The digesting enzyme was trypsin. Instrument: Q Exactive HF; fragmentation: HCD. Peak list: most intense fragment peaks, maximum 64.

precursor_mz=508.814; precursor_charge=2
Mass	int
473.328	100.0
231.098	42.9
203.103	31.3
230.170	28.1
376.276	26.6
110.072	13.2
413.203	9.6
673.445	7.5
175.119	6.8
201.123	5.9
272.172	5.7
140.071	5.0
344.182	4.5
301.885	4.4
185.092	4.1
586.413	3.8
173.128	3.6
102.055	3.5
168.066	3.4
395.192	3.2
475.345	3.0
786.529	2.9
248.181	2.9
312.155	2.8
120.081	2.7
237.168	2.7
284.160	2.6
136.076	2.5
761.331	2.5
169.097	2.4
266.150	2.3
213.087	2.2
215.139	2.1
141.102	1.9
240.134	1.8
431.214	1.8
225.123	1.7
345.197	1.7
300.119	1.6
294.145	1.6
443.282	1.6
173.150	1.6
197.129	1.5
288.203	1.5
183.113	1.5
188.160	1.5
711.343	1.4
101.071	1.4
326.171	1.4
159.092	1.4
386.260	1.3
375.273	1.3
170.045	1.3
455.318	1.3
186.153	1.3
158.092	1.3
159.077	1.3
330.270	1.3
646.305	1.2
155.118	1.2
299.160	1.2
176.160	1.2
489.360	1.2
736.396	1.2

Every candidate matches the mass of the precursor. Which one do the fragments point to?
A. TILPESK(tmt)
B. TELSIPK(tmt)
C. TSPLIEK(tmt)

B = TELSIPK(tmt).

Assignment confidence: 0.98
Peak identities: 473.328 y2; 231.098 b2; 203.103 a2; 230.170 tag ion; 376.276 y1; 413.203 b4-H2O; 673.445 y4; 201.123 int(LS); 344.182 b3; 586.413 y3; 173.128 int(LS-CO); 102.055 Imm-E; 786.529 y5; 213.087 b2-H2O; 431.214 b4; 183.113 int(LS-H2O); 326.171 b3-H2O; 455.318 y2-H2O